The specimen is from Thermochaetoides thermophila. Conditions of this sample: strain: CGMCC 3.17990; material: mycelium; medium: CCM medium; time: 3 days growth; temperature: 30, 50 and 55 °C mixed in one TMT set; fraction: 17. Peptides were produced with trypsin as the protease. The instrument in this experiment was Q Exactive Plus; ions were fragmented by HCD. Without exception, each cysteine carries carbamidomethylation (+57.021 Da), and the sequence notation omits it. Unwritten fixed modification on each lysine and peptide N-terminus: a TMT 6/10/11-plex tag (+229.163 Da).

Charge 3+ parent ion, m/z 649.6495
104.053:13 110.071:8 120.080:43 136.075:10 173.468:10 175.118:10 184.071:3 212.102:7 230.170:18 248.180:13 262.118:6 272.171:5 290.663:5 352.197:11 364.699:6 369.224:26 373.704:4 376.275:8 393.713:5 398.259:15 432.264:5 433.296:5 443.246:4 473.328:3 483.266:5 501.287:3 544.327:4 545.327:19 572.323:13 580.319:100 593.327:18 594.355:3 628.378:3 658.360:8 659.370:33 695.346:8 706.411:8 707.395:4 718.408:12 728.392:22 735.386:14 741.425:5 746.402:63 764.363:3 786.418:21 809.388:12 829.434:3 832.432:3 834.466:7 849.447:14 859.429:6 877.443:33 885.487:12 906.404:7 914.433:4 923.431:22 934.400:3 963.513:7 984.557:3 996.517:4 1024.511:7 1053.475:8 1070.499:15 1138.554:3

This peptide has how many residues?
15 residues.

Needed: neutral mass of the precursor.
(m/z − 1.00728) × 3 = 1945.927 Da.

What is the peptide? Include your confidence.
PAFNSMFNNDPNPPR (very high, 99%)

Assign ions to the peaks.
imm(M) (104.05); imm(F) (120.08); y1 (175.12); int. PN (212.10); tag ion (230.17); int. FN (262.12); y2 (272.17); y5 2+ (290.66); y3-NH3 (352.20); y3 (369.22); b2 (398.26); y4 (483.27); b3 (545.33); y5 (580.32); b4 (659.37); y6 (695.35); a5 (718.41); b5-H2O (728.39); b5 (746.40); y7 (809.39); a6 (849.45); b6-H2O (859.43); b6 (877.44); y8-NH3 (906.40); y8 (923.43); a7 (996.52); b7 (1024.51); y9-NH3 (1053.48); y9 (1070.50); b8 (1138.55)

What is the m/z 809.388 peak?
Peak at m/z 809.388, assigned y7: the last 7 residues (NDPNPPR), charge 1+.

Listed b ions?
b2, b3, b4, b5, b6, b7 and b8.

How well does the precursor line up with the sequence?
Theory gives m/z 649.6509; the error is then -2.1 ppm.